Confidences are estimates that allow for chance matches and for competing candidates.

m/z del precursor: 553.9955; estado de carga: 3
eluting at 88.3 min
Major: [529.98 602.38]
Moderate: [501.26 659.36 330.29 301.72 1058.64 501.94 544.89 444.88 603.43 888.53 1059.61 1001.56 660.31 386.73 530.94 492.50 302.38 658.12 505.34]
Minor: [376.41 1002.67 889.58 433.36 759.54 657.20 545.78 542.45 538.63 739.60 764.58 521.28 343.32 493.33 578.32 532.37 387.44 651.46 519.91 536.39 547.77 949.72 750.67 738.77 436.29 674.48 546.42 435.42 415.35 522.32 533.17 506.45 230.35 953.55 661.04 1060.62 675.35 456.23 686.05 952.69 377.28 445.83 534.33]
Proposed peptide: [TMT6plex]-YVAPEVLGPEK[TMT6plex]
Estimated probability: 99%
Other contenders: none close
Modifications: a TMT 6/10/11-plex tag on the N-terminus and a TMT 6/10/11-plex tag on K11
Formula: C72[13C]8H128N14[15N]2O21
Error: -0.1 ppm
Bond coverage: 5 of 10
Cleavage: one end was not made by the enzyme
Fragment assignments: 376.41 is y1; 505.34 is y2; 602.38 is y3; 301.72 is y3++; 659.36 is y4; 330.29 is y4++; 386.73 is y5++; 888.53 is b6; 444.88 is b6++; 1001.56 is b7; 1058.64 is b8; 529.98 is b8++; 578.32 is b9++; 501.26 is b7++ or y7++; 377.28 is y1 iso1; 506.45 is y2 iso1; 603.43 is y3 iso1; 660.31 is y4 iso1; 889.58 is b6 iso1; 1002.67 is b7 iso1; 1059.61 is b8 iso1

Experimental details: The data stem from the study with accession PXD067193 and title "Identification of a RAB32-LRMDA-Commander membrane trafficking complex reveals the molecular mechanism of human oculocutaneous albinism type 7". Organism of origin: Homo sapiens. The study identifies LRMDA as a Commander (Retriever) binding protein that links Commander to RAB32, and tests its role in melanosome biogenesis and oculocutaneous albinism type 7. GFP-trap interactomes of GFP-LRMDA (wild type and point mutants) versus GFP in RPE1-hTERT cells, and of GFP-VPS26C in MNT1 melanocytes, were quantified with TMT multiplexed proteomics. The sample: material: GFP-trap pulldown from cultured cells; treatment: GFP-trap pull-down; method: TMT 10plex, high-pH fractionated, SPS-MS3, Proteome Discoverer result file. Protease: trypsin. Spectra were acquired by CID fragmentation. Fragment tolerance: 0.5 m/z.